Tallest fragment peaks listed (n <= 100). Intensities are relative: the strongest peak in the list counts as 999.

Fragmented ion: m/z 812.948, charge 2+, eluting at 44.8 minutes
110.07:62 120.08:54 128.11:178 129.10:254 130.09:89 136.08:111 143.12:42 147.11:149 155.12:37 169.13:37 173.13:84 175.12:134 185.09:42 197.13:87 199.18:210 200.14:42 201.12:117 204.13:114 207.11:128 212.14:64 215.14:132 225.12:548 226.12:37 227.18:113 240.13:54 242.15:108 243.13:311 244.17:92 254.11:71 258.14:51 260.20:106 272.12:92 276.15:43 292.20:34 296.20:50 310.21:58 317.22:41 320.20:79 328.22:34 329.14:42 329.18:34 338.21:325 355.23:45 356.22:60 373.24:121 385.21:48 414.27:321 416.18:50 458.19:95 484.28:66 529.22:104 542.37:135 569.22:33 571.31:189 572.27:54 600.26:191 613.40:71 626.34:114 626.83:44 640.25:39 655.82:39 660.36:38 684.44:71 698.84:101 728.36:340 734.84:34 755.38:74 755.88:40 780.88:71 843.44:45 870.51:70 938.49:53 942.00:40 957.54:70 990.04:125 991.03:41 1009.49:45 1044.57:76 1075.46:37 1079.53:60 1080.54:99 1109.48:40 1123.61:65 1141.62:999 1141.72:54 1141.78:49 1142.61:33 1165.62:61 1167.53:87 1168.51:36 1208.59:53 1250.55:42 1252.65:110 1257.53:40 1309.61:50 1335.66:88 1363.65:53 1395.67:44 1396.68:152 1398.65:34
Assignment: [+42.0106]-LSLQPSSGEAAKPLGK [high, 99%]
PTMs: acetylation on the N-terminus
Molecular formula: C71H121N19O24
Calculated monoisotopic mass: 1623.8832 Da
Share of listed intensity explained: 55%
Bonds covered: 13 of 15
Source protein: Pro-interleukin-16 (IL16, Q14005)
Location: 862-877
Protein's organism: Homo sapiens
Measured neutral mass: 1623.881 Da
Stretches of unproven order: L1-S2, G8-E9
Identified fragments: y1 at 147.11, y2 at 204.13, y3 at 317.22, y4 at 414.27, y5 at 542.37, y6 at 613.40, y7 at 684.44, y9 at 870.51, y10 at 957.54, y11 at 1044.57, y12 at 1141.62, y12++ at 571.31, b2 at 243.13, b3 at 356.22, b4 at 484.28, y1-H2O at 129.10, y1-NH3 at 130.09, y12-H2O at 1123.61, y13-NH3 at 1252.65, y13-H2O++ at 626.34, y13-NH3++ at 626.83, b2-H2O at 225.12, b3-H2O at 338.21, a1 at 128.11, a2 at 215.14, a3 at 328.22, int SL-CO at 173.13, int PS at 185.09, int AK at 200.14, int SL at 201.12, int QP at 226.12, int LQ at 242.15, int PSS-H2O at 254.11, int PSS at 272.12, int PSSG at 329.14, int SLQ at 329.18, int PSSGE at 458.19, int PSSGEA at 529.22

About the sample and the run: Source organism: Homo sapiens. Enzyme: trypsin. The spectra were recorded with HCD fragmentation.